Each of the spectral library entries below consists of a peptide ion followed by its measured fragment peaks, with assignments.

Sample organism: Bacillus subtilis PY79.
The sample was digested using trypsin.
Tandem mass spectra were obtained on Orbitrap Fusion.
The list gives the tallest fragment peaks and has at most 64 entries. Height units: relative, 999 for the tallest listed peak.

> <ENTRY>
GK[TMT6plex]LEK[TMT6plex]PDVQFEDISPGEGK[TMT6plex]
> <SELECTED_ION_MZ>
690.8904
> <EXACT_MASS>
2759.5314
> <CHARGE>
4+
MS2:
1845.020 | 999 "b12"
259.269 | 952
716.417 | 685 "y5"
1226.756 | 636 "b7"
1453.882 | 392 "b9"
619.363 | 379 "y4"
230.171 | 326 "whole tag"
1014.675 | 317 "b5"
2074.179 | 286
433.299 | 237 "y2"
376.277 | 202 "y1"
1325.823 | 157 "b8"
562.342 | 152 "y3"
803.449 | 151 "y6"
895.627 | 146
1729.994 | 139 "b11"
674.376 | 128
248.182 | 124
1455.915 | 102
1600.943 | 96 "b10"
447.315 | 95
1425.885 | 78 "a9"
110.071 | 71
120.081 | 71 "F immonium"
1572.957 | 61 "a10"
1958.115 | 61 "b13"
986.672 | 59
155.082 | 57 "internal PG"
657.414 | 53 "b4"
1916.054 | 52
673.387 | 50
175.119 | 50
176.160 | 47
659.356 | 46
1069.624 | 45
415.288 | 45 "b2"
1773.035 | 45
2045.133 | 44 "b14"
1297.785 | 43
284.125 | 43 "internal PGE"
136.076 | 42
1683.045 | 40
213.088 | 39 "internal PD"
1222.664 | 38
1342.850 | 35
758.400 | 34
1959.154 | 34
976.479 | 34
487.253 | 34
1827.994 | 34 "b12-17"
1686.886 | 33
633.285 | 33
201.124 | 32 "internal IS"
856.545 | 30
1014.068 | 29 "b14-18(2+)"
412.221 | 28
392.147 | 28 "internal FED"
570.347 | 27 "internal K[TMT6plex]PD"
216.099 | 27
800.466 | 27
185.093 | 27 "internal SP"
299.136 | 27
487.309 | 26 "internal EK[TMT6plex]"
178.234 | 26
ID confidence: firm, 99%